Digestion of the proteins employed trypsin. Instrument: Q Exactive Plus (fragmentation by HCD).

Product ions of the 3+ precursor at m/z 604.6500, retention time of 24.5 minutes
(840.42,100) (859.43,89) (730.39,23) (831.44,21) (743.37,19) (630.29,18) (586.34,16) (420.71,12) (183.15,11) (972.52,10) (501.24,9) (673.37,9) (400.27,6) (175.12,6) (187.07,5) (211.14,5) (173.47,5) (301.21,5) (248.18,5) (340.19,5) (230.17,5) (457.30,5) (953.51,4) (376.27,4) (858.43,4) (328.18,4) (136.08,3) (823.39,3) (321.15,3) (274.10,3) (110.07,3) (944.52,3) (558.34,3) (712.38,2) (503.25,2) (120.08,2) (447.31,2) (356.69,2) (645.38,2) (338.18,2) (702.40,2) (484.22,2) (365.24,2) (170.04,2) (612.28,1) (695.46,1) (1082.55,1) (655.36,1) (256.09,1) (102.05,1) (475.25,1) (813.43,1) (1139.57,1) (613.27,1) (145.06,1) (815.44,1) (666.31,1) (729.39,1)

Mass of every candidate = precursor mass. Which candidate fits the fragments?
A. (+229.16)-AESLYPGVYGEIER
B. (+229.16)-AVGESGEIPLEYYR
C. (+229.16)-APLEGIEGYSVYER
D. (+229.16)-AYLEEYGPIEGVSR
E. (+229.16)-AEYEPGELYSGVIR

Candidate B.

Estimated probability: 99%
Interpreted peaks:
imm. E: 102.05
imm. Y: 136.08
internal SG: 145.06
y1: 175.12
internal IP-28: 183.15
internal GE: 187.07
internal IP: 211.14
tag ion: 230.17
internal GES-18: 256.09
internal GES: 274.10
b1: 301.21
y2-17: 321.15
y2: 338.18
internal EIP: 340.19
b2: 400.27
y6^2+: 420.71
b3: 457.30
y3-17: 484.22
y3: 501.24
internal PLEY: 503.25
a4: 558.34
b4: 586.34
y4-18: 612.28
y4-17: 613.27
y4: 630.29
a5: 645.38
b5-18: 655.36
internal PLEYY: 666.31
b5: 673.37
a6: 702.40
b6-18: 712.38
b6: 730.39
y5: 743.37
y6-17: 823.39
a7: 831.44
y6: 840.42
b7: 859.43
a8: 944.52
y7: 953.51
b8: 972.52
y8: 1082.55
y9: 1139.57